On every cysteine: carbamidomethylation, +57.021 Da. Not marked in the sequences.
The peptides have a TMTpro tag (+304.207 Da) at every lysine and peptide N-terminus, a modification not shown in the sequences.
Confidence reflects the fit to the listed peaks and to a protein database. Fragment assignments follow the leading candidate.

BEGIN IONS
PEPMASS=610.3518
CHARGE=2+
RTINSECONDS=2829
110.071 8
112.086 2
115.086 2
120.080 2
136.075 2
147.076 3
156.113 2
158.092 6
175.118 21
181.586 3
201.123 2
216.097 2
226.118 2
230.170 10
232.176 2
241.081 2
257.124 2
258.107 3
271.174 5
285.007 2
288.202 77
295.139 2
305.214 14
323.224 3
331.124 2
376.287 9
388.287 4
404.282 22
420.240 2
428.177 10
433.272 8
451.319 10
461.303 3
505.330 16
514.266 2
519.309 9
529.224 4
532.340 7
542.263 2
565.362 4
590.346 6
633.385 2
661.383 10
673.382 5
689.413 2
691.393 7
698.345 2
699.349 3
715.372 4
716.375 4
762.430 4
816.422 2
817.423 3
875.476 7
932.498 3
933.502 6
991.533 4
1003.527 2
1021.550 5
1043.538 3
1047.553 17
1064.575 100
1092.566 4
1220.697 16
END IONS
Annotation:
- imm(R-NH3), 112.09
- y1-NH3, 158.09
- y1, 175.12
- y2-NH3, 271.17
- y2, 288.20
- cleaved tag, 305.21
- internal-SQD, 331.12
- a1, 376.29
- b1, 404.28
- internal-PSQD, 428.18
- b2, 505.33
- y4-NH3, 514.27
- b4, 689.41
- y6-NH3, 698.35
- y6, 715.37
- y7, 816.42
- b6, 932.50
Best candidate: VTPSQDLR - 98%
Elemental formula: C46[13C]7H91N13[15N]2O17 | Precursor mass error: -0.2 ppm | Bonds covered: 5 of 7 | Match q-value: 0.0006 | Protein: Beta-1,3-glucosyltransferase (B3glct, Q8BHT6) | Residues: 27-34 | Protein's organism: Mus musculus

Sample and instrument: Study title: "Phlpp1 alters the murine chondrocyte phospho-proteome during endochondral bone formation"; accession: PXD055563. The sample comes from Mus musculus. Sample details: material: chondrocytes; extract: total protein (unenriched); fraction: 10. The digesting enzyme was trypsin. Tandem mass spectra were obtained on Orbitrap Fusion Lumos.